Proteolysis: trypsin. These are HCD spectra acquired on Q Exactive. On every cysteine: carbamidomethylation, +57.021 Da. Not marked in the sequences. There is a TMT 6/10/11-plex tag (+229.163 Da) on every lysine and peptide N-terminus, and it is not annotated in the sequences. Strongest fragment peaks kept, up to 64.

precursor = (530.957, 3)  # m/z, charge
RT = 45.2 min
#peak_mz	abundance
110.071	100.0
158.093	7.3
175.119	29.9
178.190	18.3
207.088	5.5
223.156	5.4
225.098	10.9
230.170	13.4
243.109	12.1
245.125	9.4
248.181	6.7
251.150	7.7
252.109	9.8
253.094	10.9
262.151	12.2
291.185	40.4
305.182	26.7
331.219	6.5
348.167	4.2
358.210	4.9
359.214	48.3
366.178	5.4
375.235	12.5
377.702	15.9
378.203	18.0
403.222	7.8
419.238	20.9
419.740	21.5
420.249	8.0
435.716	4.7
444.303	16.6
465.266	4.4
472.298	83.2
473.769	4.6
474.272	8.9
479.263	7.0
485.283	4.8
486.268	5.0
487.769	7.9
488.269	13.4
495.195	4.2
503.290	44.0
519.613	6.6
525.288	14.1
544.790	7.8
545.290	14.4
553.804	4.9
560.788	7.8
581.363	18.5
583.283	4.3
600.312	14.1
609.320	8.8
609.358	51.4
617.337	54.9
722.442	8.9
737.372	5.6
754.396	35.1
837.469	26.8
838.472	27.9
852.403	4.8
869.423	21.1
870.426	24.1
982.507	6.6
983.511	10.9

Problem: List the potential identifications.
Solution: ELHLDHNQISR
How sure: confident, 99%
Other possibilities: none found

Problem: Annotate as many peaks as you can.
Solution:
imm H: 110.071
y1-NH3: 158.093
y1: 175.119
internal LH-CO: 223.156
internal DH-CO: 225.098
whole tag: 230.170
internal NQ: 243.109
y2-NH3: 245.125
internal LH: 251.150
internal HN: 252.109
internal DH: 253.094
y2: 262.151
b3(2+): 305.182
a1: 331.219
y3-NH3: 358.210
b1: 359.214
internal HLD: 366.178
y3: 375.235
y6(2+): 377.702
b5(2+): 419.238
b5(2+)+i: 419.740
a2: 444.303
b2: 472.298
internal LHLD: 479.263
y4-H2O: 485.283
y4-NH3: 486.268
b6(2+): 487.769
internal DHNQ: 495.195
y4: 503.290
b7(2+): 544.790
a3: 581.363
y5-NH3: 600.312
b3: 609.358
y5: 617.337
b4: 722.442
y6-NH3: 737.372
y6: 754.396
b5: 837.469
b5+i: 838.472
y7-NH3: 852.403
y7: 869.423
y8: 982.507

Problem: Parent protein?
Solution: Fibromodulin (FMOD, Q06828), residues 180 to 190.

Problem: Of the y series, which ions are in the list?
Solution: y1, y2, y3, y4, y5, y6, y7 and y8.

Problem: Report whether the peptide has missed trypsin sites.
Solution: The peptide contains none.

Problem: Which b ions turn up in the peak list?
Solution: b1, b2, b3, b4, b5, b6 and b7.